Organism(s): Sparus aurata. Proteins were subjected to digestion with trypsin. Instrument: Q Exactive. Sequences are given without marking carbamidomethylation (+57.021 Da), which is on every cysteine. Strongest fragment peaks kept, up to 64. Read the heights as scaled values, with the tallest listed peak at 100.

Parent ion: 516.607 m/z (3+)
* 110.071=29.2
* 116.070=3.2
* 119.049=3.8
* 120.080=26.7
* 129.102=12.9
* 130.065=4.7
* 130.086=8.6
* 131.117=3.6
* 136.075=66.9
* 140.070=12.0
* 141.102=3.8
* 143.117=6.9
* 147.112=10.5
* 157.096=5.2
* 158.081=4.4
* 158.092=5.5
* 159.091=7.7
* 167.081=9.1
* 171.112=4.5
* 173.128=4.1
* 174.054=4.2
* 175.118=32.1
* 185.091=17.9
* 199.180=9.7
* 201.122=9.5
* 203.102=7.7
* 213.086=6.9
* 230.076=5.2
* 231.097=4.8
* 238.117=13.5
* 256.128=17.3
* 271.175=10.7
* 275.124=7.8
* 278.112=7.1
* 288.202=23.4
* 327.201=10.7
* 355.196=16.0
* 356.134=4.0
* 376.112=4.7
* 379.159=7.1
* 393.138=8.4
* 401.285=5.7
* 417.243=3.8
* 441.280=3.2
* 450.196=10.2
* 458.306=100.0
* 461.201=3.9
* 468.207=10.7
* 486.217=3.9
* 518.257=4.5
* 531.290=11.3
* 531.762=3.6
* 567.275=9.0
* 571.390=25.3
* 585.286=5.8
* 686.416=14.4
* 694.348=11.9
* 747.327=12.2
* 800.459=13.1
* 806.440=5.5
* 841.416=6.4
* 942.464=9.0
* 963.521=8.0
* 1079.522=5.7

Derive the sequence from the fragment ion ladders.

In neutral form, the 3+ precursor at m/z 516.607 has a mass of 1546.799 Da.

y ions read from the C-terminal end; the starting point is water plus a proton (19.018):
y1 175.118: +156.100 = R
y2 288.202: +113.084 = L/I
y3 401.285: +113.083 = L/I
y4 458.306: +57.021 = G
y5 571.390: +113.084 = L/I
y6 686.416: +115.026 = D
y7 800.459: +114.043 = N
y8 963.521: +163.062 = Y
Intact peptide (MH+) less the final y ion: 584.29 = an unresolved gap

With a proton (1.007) as the starting point, the b ladder from the N-terminus reads:
b2 231.097: +230.090 = maybe E + T, or M + V; order not shown
b ion 486.217: +255.120 = an unresolved gap
b ion 585.286: +99.069 = V

These singly charged ions give only part of the sequence: {230.090}{255.120}VYNDLGLLR. Any L could be I.

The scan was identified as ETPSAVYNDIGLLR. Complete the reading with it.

- ET: calculated 230.090, observed 230.090
- PSA: calculated 255.122, observed 255.120
Peptide mass: 1546.799 Da (calculated).

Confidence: 99%
Assignments: y(1) (175.118), y(2) (288.202), y(3) (401.285), y(4) (458.306), y(5) (571.390), y(6) (686.416), y(7) (800.459), y(8) (963.521), b(2) (231.097), b(5) (486.217), b(6) (585.286), y(1)-NH3 (158.092), y(2)-NH3 (271.175), y(4)-NH3 (441.280), b(2)-H2O (213.086), b(5)-H2O (468.207), b(6)-H2O (567.275), a(2) (203.102), int. AV-CO (143.117), int. PS-CO (157.096), int. PS-H2O (167.081), int. AV (171.112), int. PS (185.091), int. ND (230.076), int. PSA-H2O (238.117), int. PSA (256.128), int. YN (278.112), int. PSAV (355.196), int. YND (393.138), int. PSAVY (518.257), imm Y (136.075)